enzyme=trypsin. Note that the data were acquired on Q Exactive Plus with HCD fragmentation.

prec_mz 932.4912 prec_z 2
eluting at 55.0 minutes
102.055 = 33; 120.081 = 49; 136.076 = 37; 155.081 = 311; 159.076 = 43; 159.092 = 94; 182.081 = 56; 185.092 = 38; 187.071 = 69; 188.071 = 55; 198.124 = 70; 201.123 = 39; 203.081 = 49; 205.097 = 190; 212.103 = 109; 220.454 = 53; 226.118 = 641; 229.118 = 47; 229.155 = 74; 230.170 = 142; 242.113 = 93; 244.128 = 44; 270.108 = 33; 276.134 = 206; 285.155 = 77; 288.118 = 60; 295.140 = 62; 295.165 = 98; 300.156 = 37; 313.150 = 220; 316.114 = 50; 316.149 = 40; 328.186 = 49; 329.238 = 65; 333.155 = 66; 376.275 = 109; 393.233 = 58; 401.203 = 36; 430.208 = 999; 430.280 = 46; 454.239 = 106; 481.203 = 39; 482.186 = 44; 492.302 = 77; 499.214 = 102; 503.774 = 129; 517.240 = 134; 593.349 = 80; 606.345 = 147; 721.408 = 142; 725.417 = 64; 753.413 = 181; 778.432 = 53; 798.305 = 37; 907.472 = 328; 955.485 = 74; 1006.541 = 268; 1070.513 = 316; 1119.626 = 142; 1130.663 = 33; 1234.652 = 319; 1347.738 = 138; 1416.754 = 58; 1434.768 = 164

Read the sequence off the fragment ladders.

Precursor (2+) at m/z 932.4912: neutral mass 1862.968 Da.

y ladder, read from the C-terminal end, beginning with water plus a proton (19.018):
y1 205.097: +186.079 = W
y2 276.134: +71.037 = A
y3 333.155: +57.021 = G
y4 430.208: +97.053 = P
y5 517.240: +87.032 = S
End of the y ladder to MH+: 1346.74 = a stretch of undetermined residues

b ladder from the N-terminus, baseline proton = 1.007:
b1 329.238: +328.231 = V with the terminal +229.16
b3 593.349: +264.111 = a mass that would fit T + Y
b4 721.408: +128.059 = Q
b5 778.432: +57.024 = G
b6 907.472: +129.040 = E
b7 1006.541: +99.069 = V
b8 1119.626: +113.085 = L/I
b9 1234.652: +115.026 = D
b10 1347.738: +113.086 = L/I
b11 1434.768: +87.030 = S

These singly charged ions give only part of the sequence: (tmt)-V[264.111]QGEVLDLSPGAW. Read L as L or I.

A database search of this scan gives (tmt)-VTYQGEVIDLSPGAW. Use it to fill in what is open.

- TY: calculated 264.111, observed 264.111
Total: 1862.962 Da calculated, 1862.968 Da from the precursor.

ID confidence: high
Explained peaks:
m/z 205.097: y1
m/z 276.134: y2
m/z 333.155: y3
m/z 430.208: y4
m/z 517.240: y5
m/z 329.238: b1
m/z 593.349: b3
m/z 721.408: b4
m/z 778.432: b5
m/z 907.472: b6
m/z 1006.541: b7
m/z 1119.626: b8
m/z 1234.652: b9
m/z 1347.738: b10
m/z 1434.768: b11
m/z 1416.754: b11-H2O
m/z 155.081: int(PG)
m/z 159.076: int(GE-CO)
m/z 185.092: int(SP)
m/z 187.071: int(GE)
m/z 201.123: int(LS)
m/z 226.118: int(PGA)
m/z 229.118: int(EV)
m/z 242.113: int(SPG)
m/z 313.150: int(SPGA)
m/z 316.149: int(DLS)
m/z 328.186: int(VID)
m/z 102.055: imm(E)
m/z 136.076: imm(Y)
m/z 159.092: imm(W)
m/z 230.170: whole tag